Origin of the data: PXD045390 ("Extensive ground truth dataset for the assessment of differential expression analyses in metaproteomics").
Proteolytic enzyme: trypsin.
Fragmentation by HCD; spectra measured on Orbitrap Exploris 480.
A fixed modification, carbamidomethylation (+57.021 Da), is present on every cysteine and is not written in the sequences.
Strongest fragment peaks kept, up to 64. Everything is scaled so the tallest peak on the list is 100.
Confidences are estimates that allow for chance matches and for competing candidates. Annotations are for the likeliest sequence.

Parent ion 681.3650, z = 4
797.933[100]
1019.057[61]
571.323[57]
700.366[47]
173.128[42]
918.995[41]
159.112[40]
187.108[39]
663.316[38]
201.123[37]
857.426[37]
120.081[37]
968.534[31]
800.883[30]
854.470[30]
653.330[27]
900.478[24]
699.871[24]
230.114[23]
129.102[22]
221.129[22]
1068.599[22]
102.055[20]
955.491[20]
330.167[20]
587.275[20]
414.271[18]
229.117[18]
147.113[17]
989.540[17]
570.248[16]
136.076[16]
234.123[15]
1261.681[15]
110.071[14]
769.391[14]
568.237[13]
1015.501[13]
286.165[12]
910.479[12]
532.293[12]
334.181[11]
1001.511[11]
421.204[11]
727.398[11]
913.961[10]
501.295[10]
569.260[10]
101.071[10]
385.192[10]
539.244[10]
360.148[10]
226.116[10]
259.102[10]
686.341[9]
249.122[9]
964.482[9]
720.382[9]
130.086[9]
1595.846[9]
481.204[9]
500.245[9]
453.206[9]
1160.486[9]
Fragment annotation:
101.071 imm(Q)
102.055 imm(E)
110.071 imm(H)
120.081 imm(F)
129.102 y1-H2O
130.086 y1-NH3
147.113 y1
159.112 y3 2+
173.128 int VT-CO
187.108 b2
201.123 int VT
226.116 b3-H2O
229.117 int VE
230.114 int TQ
259.102 int SGN
330.167 int TVE
360.148 int SGNT
414.271 y4
501.295 y5
532.293 y14 3+
569.260 b6-H2O
570.248 b6-NH3
587.275 b6
686.341 b7
699.871 y12 2+
769.391 b8-H2O
797.933 y14 2+
854.470 y15 2+
910.479 y16-NH3 2+
918.995 y16 2+
968.534 y17 2+
1001.511 y9
1015.501 b10
1019.057 y18 2+
1068.599 y19 2+
1261.681 y11
Peptide: VSGNTQVTVEIPVHFINEEKSPGLK
Match confidence: 0.50
Other candidates: VSGNTQVTVEIPVHFINEEKSPGIK (0.50)
Observed mass: 2721.431 Da